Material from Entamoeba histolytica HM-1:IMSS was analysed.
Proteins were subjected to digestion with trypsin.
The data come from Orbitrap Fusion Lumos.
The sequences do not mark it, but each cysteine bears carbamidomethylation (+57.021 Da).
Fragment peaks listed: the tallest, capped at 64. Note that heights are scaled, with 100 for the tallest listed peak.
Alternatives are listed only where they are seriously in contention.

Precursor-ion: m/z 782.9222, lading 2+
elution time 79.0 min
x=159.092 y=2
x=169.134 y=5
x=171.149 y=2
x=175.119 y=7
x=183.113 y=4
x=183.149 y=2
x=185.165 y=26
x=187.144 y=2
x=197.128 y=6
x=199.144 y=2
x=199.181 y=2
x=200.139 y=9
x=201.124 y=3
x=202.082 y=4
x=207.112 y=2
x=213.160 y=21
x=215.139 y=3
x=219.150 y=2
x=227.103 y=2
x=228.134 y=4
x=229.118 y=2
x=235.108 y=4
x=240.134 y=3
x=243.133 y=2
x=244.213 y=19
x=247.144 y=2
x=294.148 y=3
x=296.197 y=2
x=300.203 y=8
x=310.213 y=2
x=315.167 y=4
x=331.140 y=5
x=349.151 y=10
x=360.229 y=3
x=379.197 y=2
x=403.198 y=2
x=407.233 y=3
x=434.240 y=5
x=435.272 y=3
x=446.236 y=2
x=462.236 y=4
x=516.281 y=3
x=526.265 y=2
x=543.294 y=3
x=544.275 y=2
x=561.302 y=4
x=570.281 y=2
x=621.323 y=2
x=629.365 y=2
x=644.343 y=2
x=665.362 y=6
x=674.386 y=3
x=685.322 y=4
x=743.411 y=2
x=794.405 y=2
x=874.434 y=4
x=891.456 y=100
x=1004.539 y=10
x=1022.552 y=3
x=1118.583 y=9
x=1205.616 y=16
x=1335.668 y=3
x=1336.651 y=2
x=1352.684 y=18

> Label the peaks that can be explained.
175.119 -> y1 +R; 435.272 -> y3 +LF; 665.362 -> y5 +TE; 794.405 -> y6 +E; 891.456 -> y7 +P; 446.236 -> y7^2+; 1004.539 -> y8 +I; 1118.583 -> y9 +N; 1205.616 -> y10 +S; 1352.684 -> y11 +F; 213.160 -> b2 +LV; 360.229 -> b3 +F; 561.302 -> b5 +SN; 674.386 -> b6 +I; 874.434 -> y7-17; 1335.668 -> y11-17; 543.294 -> b5-18; 544.275 -> b5-17; 185.165 -> a2; 200.139 -> int NI-28; 202.082 -> int SN; 207.112 -> int FS-28; 215.139 -> int EL-28; 219.150 -> int VF-28; 227.103 -> int PE; 228.134 -> int NI; 235.108 -> int FS; 243.133 -> int EL; 247.144 -> int VF; 315.167 -> int SNI; 331.140 -> int FSN-18; 349.151 -> int FSN; 462.236 -> int FSNI; 570.281 -> int PETEL

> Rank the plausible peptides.
LVFSNIPETELFR
Confidence in the match: 99%

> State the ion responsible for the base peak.
Peak m/z 891.456 -> y7: the last 7 residues (PETELFR), charge 1+.

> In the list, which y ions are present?
y1, y3, y5, y6, y7, y8, y9, y10 and y11.